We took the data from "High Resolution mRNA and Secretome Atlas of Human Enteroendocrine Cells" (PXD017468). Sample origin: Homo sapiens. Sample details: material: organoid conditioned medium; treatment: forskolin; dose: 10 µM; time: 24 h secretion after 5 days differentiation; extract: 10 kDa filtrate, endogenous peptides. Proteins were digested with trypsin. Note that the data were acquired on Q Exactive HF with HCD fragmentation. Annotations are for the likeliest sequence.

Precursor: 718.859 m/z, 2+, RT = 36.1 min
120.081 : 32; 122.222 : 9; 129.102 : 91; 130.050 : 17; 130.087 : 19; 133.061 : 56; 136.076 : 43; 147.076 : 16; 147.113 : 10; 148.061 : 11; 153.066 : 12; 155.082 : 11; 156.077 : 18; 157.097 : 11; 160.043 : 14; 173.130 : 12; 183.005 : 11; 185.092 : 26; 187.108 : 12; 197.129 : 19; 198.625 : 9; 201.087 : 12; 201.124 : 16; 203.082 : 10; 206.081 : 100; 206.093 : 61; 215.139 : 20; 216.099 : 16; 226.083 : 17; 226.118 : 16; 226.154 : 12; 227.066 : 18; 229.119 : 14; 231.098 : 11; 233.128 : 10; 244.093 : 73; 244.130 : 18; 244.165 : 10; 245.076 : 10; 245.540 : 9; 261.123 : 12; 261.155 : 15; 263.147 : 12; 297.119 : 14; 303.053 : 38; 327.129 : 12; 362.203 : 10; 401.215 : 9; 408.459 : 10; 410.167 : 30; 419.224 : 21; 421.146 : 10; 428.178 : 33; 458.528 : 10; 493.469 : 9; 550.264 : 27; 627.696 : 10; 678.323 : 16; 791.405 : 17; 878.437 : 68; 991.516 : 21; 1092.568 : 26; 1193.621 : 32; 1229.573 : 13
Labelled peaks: y1+ +K 147.113 | y2+ +N 261.155 | y3+ +T 362.203 | y4+ +G 419.224 | y5+ +M 550.264 | y6+ +Q 678.323 | y7+ +L 791.405 | y8+ +S 878.437 | y9+ +I 991.516 | y10+ +T 1092.568 | y11+ +T 1193.621 | b2+ +DQ 244.093 | y1-H2O+ 129.102 | y1-NH3+ 130.087 | y2-NH3+ 244.130 | y4-H2O+ 401.215 | b2-H2O+ 226.083 | b2-NH3+ 227.066 | b3-H2O+ 327.129 | b4-H2O+ 428.178 | a2+ 216.099
Top candidate: DQTTISLQMGTNK
Assignment confidence: 99%
Modified residues: none; Monoisotopic mass: 1435.6977 Da; Matched intensity: 41%; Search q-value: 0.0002; Protein: Calponin-3 (CNN3, Q15417); Observed mass: 1435.703 Da; Residues whose order the peaks leave open: D1-Q2